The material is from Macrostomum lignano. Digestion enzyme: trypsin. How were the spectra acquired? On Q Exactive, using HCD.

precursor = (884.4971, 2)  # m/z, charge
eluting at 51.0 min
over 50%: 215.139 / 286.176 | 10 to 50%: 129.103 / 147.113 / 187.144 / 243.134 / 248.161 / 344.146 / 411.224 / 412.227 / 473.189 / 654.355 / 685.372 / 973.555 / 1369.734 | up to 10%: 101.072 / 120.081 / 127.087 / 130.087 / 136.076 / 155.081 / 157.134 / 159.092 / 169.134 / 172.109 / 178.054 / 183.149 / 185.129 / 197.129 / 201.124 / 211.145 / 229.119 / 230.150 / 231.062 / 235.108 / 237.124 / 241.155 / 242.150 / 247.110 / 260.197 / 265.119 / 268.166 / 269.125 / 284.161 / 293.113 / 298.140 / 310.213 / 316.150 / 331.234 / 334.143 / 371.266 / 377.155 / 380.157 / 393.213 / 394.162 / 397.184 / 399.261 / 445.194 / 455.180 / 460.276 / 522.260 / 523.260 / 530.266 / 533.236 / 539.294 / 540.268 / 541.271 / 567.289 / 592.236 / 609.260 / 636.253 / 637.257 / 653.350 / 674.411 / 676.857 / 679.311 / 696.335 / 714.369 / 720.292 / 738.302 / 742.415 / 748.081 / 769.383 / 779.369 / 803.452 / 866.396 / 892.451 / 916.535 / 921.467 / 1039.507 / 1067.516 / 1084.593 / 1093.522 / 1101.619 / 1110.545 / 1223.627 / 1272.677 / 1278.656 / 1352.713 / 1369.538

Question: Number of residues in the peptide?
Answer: Residue count: 17.

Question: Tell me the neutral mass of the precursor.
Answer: 1766.980 Da, obtained as 2 × (m/z − 1.00728).

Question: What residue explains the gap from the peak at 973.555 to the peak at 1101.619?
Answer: That is a gap of 128.064, so it matches glutamine (Q) (residue mass 128.059).

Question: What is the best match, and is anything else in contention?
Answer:
* TLALPGNQGIETLEAIK (0.99)

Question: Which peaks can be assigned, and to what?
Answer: 101.07 is imm. Q, 127.09 is int. PG-CO, 129.10 is y1-H2O, 130.09 is y1-NH3, 147.11 is y1, 155.08 is int. PG, 157.13 is int. LA-CO, 183.15 is int. LP-CO, 185.13 is int. LA, 187.14 is a2, 197.13 is b2-H2O, 211.15 is int. LP, 215.14 is b2, 243.13 is int. IE, 260.20 is y2, 268.17 is b3-H2O, 269.13 is int. PGN, 286.18 is b3, 331.23 is y3, 371.27 is a4, 397.18 is int. PGNQ, 399.26 is b4, 460.28 is y4, 567.29 is int. PGNQGI, 674.41 is y6, 676.86 is y13-NH3^2, 685.37 is y13^2, 803.45 is y7, 916.54 is y8, 973.56 is y9, 1084.59 is y10-NH3, 1101.62 is y10, 1272.68 is y12, 1352.71 is y13-NH3, 1369.73 is y13

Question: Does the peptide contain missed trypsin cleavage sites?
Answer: There are none.

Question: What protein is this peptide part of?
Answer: E1 ubiquitin-activating enzyme (A0A1I8ICF6), residues 789 to 805; it is shared, with other genes numbering 7.

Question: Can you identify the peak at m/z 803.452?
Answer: The identity of the m/z 803.452 peak is y7: the last 7 residues (ETLEAIK), charge 1+.

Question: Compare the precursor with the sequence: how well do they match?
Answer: The m/z calculates to 884.4962, so the error is +1.0 ppm.